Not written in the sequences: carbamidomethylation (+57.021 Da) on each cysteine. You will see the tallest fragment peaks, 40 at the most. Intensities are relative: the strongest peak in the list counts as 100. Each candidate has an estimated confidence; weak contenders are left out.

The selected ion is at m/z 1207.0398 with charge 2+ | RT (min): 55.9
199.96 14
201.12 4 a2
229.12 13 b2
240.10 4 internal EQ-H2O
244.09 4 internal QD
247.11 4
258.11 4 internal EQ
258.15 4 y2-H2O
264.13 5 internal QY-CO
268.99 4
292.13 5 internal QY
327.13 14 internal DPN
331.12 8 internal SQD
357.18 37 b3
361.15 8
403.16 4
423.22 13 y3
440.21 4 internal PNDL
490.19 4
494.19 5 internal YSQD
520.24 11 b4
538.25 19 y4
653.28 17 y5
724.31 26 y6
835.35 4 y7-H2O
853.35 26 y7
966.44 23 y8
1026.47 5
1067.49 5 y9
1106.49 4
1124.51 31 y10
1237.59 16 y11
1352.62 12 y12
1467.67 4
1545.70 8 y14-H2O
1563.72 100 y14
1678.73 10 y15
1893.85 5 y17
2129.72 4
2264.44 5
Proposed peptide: VEQYSQDPNDLGTLEADDFEK, 99%
Modified residues: none; Chemical formula: C103H153N25O42; Calculated mass: 2412.0605 Da; Mass error: +1.9 ppm; Share of listed intensity explained: 88%; Backbone bonds with an ion: 15 of 20; Neutral mass: 2412.065 Da

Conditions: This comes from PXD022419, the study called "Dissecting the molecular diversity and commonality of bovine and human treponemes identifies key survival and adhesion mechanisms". Peptides were generated by digestion with trypsin. Measured on Q Exactive.